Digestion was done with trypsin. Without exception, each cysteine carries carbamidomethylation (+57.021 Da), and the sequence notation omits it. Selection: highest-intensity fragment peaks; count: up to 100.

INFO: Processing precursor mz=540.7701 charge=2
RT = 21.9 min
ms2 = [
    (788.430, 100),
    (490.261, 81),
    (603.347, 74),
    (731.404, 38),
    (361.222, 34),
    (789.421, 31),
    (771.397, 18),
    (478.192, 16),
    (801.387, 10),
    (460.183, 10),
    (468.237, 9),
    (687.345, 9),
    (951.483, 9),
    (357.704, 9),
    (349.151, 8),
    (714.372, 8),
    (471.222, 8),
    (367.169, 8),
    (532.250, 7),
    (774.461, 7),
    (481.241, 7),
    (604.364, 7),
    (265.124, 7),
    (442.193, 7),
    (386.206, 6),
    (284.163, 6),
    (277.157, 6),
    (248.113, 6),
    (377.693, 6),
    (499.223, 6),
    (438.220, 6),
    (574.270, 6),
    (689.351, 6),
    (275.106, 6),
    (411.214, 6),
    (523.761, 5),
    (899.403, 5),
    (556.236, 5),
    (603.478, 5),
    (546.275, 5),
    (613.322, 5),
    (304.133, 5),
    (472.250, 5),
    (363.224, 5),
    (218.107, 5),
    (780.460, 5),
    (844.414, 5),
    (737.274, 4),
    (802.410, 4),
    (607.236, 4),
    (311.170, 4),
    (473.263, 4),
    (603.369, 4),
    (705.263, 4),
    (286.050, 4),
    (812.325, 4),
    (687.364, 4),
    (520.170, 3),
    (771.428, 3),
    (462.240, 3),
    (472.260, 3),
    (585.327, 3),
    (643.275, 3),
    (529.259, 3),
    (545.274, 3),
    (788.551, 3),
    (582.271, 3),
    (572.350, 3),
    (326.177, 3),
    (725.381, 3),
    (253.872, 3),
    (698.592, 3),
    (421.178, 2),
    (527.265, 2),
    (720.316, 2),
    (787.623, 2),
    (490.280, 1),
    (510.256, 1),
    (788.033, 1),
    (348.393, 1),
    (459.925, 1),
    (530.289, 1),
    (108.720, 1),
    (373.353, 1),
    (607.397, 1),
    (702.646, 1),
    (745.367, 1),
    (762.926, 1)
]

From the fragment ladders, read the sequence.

The 2+ precursor at m/z 540.7701 corresponds to a neutral mass of 1079.526 Da.

The y series is read from the C-terminus and starts from water plus a proton (19.018):
y 361.222: +342.204 = residues left unassigned
y 490.261: +129.039 = E
y 603.347: +113.086 = L/I
y 731.404: +128.057 = Q
y 788.430: +57.026 = G
y 951.483: +163.053 = Y
The whole peptide (MH+) lies 129.05 above the last y ion, matching E

b series, read from the N-terminus, starting from a proton (1.007):
b 478.192: +477.185 = residues left unassigned
b 720.316: +242.124 = a gap (could be E + L/I, or K + N, in either order)
MH+ - H2O - last b ion: 342.21 = residues left unassigned

Result: EYGQLE<342.204>, incomplete where a mass is shown. L is written for L/I.

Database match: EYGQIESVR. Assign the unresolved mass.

- SVR: calculated 342.202, observed 342.204
Its calculated mass is 1079.525 Da, and the precursor gives 1079.526.

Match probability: 99%
Ion assignments: a2 at 265.124, b2-H2O at 275.106, internal-YGQ at 349.151, y3 at 361.222, y7-NH3^2+ at 386.206, b4-H2O at 460.183, y4-H2O at 472.250, b4 at 478.192, y4 at 490.261, parent-NH3^2+ at 532.250, y5-H2O at 585.327, y5 at 603.347, y6-NH3 at 714.372, b6 at 720.316, y6 at 731.404, y7-NH3 at 771.397, y7 at 788.430, y8 at 951.483